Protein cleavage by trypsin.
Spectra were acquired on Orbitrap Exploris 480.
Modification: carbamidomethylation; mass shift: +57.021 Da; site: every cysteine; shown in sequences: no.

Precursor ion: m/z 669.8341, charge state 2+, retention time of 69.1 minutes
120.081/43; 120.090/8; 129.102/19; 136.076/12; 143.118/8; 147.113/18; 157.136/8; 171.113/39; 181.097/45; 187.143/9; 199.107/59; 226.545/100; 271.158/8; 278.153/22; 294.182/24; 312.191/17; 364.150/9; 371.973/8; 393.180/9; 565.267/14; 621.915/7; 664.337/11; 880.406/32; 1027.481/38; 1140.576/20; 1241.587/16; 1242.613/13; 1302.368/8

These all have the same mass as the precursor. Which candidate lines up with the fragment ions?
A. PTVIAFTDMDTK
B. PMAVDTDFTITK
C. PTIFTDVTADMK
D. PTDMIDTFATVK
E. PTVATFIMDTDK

Select C (PTIFTDVTADMK).

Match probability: 99%
Peak annotations: y1 = 147.11, y2 = 278.15, y3 = 393.18, y5 = 565.27, y6 = 664.34, y8 = 880.41, y9 = 1027.48, y10 = 1140.58, y11 = 1241.59, b2 = 199.11, b3 = 312.19, y1-H2O = 129.10, b2-H2O = 181.10, b3-H2O = 294.18, a2 = 171.11, internal-FTD = 364.15, imm. F = 120.08